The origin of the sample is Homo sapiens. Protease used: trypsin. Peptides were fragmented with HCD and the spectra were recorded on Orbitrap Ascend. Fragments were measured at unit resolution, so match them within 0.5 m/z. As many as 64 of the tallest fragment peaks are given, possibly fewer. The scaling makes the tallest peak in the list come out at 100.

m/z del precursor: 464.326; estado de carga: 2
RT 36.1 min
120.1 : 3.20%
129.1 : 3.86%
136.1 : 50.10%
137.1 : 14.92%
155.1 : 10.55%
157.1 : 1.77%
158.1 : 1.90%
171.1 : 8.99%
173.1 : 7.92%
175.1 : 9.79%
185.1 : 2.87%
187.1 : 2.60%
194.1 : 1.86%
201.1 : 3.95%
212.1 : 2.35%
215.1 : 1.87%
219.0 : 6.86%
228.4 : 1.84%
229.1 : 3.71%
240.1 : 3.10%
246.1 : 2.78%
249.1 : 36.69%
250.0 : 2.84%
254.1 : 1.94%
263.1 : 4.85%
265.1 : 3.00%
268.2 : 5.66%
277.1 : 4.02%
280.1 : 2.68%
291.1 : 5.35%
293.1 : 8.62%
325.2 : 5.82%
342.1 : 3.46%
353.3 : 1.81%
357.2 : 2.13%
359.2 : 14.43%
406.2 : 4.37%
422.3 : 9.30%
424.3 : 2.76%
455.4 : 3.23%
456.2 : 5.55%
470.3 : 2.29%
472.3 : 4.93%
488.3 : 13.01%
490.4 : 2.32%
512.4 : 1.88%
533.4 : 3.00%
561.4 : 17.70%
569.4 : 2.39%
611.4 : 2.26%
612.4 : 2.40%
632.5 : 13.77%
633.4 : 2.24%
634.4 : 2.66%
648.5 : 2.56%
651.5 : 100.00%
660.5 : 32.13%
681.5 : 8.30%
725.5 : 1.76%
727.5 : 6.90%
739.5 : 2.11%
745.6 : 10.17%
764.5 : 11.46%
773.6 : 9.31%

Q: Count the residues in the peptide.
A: The peptide has 8 residues.

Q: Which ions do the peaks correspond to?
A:
y1: 155.1
b2-NH3: 263.1
y2: 268.2
b3-H2O: 359.2
p-H2O^2: 455.4
b4-H2O: 472.3
b4: 490.4
b5: 561.4
a6: 632.5
y6: 648.5
b6: 660.5
a7: 745.6
b7: 773.6

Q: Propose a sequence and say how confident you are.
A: LR[Label:13C(6)15N(4)]PIAVIK[Label:13C(6)15N(2)]
Conf.: high

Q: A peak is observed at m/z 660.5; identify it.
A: m/z 660.5, ion b6, the first 6 residues (LRPIAV), charge 1+.